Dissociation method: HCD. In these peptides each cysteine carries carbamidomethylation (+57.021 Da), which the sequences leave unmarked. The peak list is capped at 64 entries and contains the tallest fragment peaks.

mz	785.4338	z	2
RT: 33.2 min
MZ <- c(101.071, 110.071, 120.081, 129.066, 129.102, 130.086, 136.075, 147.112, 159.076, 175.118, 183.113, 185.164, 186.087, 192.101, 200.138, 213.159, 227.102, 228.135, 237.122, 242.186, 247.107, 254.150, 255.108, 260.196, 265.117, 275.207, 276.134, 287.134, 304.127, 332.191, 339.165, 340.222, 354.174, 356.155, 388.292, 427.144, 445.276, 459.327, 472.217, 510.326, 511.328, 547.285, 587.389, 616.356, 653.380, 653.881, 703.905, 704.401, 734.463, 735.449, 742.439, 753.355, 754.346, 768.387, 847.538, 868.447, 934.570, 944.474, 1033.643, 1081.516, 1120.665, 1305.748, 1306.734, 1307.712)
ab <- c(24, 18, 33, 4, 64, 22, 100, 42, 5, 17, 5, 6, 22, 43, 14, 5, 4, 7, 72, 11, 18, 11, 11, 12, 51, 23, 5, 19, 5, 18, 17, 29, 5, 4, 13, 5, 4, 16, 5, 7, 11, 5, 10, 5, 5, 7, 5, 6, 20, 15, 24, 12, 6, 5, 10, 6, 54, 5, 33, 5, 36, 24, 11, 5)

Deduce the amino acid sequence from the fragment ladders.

The precursor is at m/z 785.4338, its charge is 2+, and its neutral mass is 1568.853 Da.

With water plus a proton (19.018) as the starting point, the y ladder from the C-terminus reads:
y1 147.112: +128.094 = K
y2 275.207: +128.095 = K
y3 388.292: +113.085 = L/I
y4 459.327: +71.035 = A
y5 587.389: +128.062 = Q
y6 734.463: +147.074 = F
y7 847.538: +113.075 = L/I
y8 934.570: +87.032 = S
y9 1033.643: +99.073 = V
y10 1120.665: +87.022 = S
y12 1305.748: +185.083 = possibly A + N, or G + Q
From the final y ion to the full peptide (MH+): 264.11 = possibly T + Y

Partial sequence: {264.11}{185.083}SVSLFQALKK. Each L may be isoleucine.

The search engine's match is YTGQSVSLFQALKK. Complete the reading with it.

- YT: calculated 264.111, observed 264.11
- GQ: calculated 185.080, observed 185.083
Total: 1568.856 Da calculated, 1568.853 Da from the precursor.

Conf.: 99%
Assigned peaks: 136.08 = Imm-Y, 237.12 = a_2, 129.10 = y_1-H2O, 934.57 = y_8, 265.12 = b_2, 147.11 = y_1, 1120.67 = y_10, 1033.64 = y_9, 120.08 = Imm-F, 101.07 = Imm-Q, 1305.75 = y_12, 275.21 = y_2, 186.09 = GQ internal, 130.09 = y_1-NH3, 734.46 = y_6, 287.13 = TGQ internal, 247.11 = b_2-H2O, 459.33 = y_4, 388.29 = y_3, 242.19 = LK internal, 847.54 = y_7, 587.39 = y_5, 653.88 = y_12++ isotope, 704.40 = y_13++ isotope, 304.13 = b_3-H2O, 276.13 = FQ internal, 703.91 = y_13++, 616.36 = y_11-NH3++, 159.08 = TG internal, 653.38 = y_12++